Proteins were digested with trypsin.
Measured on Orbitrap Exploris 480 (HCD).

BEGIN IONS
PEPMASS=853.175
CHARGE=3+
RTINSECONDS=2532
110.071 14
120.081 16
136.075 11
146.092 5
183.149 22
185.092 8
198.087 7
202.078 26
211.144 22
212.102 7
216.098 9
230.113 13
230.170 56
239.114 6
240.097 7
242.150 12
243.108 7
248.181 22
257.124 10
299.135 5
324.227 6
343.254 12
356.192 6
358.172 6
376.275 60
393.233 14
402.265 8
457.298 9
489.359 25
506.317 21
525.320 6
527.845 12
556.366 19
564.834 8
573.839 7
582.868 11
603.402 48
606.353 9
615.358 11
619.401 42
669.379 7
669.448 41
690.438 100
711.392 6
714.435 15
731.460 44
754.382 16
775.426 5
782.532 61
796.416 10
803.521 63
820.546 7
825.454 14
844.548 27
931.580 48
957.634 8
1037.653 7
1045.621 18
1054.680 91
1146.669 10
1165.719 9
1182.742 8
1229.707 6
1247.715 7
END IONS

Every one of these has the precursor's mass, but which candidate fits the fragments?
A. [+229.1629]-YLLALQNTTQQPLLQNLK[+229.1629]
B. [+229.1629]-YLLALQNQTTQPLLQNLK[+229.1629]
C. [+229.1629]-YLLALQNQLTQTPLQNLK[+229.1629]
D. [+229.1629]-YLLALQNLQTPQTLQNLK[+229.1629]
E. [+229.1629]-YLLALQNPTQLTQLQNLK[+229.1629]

Chosen: A ([+229.1629]-YLLALQNTTQQPLLQNLK[+229.1629]). Matching the b and y ions to the spectrum gives 18 for A, 16 for B, 12 for C, 12 for D and 12 for E.

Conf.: very high
Peak assignments: b4 at 690.438, y7 at 1054.680, b5 at 803.521, y1 at 376.275, cleaved tag at 230.170, b6 at 931.580, y3 at 603.402, y4 at 731.460, b3 at 619.401, y5 at 844.548, y2 at 489.359, internal PL-CO at 183.149, internal PL at 211.144, b2 at 506.317, b7 at 1045.621, y4-NH3 at 714.435, b1 at 393.233, internal TQ at 230.113, internal LQ at 242.150, y7++ at 527.845, Y immonium at 136.075, b8 at 1146.669, internal QQ at 257.124, internal NT at 216.098, y8-NH3 at 1165.719, y8 at 1182.742, y6 at 957.634, y7-NH3 at 1037.653, b9 at 1247.715, internal QN at 243.108, internal TQ-H2O at 212.102, internal NT-H2O at 198.087, b9-H2O at 1229.707, internal LQN at 356.192, internal TQQ at 358.172, internal PLL at 324.227